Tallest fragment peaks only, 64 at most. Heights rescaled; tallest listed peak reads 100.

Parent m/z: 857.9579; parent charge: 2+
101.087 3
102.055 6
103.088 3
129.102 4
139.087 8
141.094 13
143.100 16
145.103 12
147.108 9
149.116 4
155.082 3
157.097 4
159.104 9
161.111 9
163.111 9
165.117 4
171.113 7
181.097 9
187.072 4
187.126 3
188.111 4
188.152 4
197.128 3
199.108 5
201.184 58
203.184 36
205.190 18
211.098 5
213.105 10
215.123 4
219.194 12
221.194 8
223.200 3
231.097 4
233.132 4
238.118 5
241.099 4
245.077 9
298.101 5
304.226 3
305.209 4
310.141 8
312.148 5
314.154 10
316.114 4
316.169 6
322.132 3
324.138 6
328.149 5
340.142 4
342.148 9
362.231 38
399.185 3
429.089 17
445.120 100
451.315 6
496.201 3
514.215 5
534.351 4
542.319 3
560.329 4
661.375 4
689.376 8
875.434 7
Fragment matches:
ion	m/z
b1	362.231
b4	689.376
b6	875.434
y1	451.315
imm. E	102.055
y2-CH4SO	534.351
intact tag	305.209
a4	661.375
b3	560.329
b3-H2O	542.319
Putative peptide: (itraq8)-GPTEADELM(ox)K(itraq8)
Certainty: 0.90
Protein: Glucose-6-phosphate 1-dehydrogenase (G6pdx, P05370); Precursor neutral mass: 1713.901 Da

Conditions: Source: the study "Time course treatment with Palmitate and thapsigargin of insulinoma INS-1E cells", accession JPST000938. Biological source: Rattus rattus. Experimental condition: material: INS-1E insulinoma cells; strain: INS-1E. The proteins were cleaved with trypsin. Measured on LTQ Orbitrap Velos (HCD).